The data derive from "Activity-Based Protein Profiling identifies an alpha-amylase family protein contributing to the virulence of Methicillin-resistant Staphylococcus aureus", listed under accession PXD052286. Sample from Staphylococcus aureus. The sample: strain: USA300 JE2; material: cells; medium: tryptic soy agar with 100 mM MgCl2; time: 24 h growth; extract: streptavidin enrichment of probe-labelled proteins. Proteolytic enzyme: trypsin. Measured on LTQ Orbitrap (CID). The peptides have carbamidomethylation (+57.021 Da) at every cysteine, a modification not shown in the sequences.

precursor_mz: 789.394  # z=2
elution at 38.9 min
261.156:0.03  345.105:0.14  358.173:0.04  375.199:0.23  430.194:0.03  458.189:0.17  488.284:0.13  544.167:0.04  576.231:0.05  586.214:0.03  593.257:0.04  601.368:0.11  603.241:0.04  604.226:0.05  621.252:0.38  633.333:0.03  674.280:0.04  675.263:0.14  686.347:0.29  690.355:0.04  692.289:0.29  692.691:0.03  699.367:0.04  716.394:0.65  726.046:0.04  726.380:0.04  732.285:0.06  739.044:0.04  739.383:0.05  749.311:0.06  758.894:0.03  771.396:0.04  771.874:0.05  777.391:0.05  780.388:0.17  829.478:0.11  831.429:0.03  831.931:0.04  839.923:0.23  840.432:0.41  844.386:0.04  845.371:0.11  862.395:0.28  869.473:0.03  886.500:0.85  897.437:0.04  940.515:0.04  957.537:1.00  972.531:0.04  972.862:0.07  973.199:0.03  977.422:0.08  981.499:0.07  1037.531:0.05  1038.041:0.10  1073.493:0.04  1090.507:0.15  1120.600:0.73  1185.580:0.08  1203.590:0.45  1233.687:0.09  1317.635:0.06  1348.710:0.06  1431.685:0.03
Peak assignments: y2 (261.156) | y3 (375.199) | y4 (488.284) | y5 (601.368) | y6 (716.394) | y7 (829.478) | y8 (886.500) | y9 (957.537) | y10 (1120.600) | y11 (1233.687) | y12 (1348.710) | b3 (345.105) | b4 (458.189) | b5 (621.252) | b6 (692.289) | b7 (749.311) | b8 (862.395) | b9 (977.422) | b10 (1090.507) | b11 (1203.590) | b12 (1317.635) | b13 (1431.685) | y3-NH3 (358.173) | y6-NH3 (699.367) | y8-NH3 (869.473) | y9-NH3 (940.515) | b5-H2O (603.241) | b5-NH3 (604.226) | b6-H2O (674.280) | b6-NH3 (675.263) | b7-NH3 (732.285) | b8-H2O (844.386) | b8-NH3 (845.371) | b11-H2O (1185.580) | a4 (430.194) | a5 (593.257) | p-H2O++ (780.388)
Putative peptide: NDDLYAGIDLINNK, secure
PTMs: none; Molecular formula: C68H108N18O25; Calculated monoisotopic mass: 1576.7733 Da; Bond coverage: 12 of 13; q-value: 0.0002; Organism: Staphylococcus aureus; Observed mass: 1576.773 Da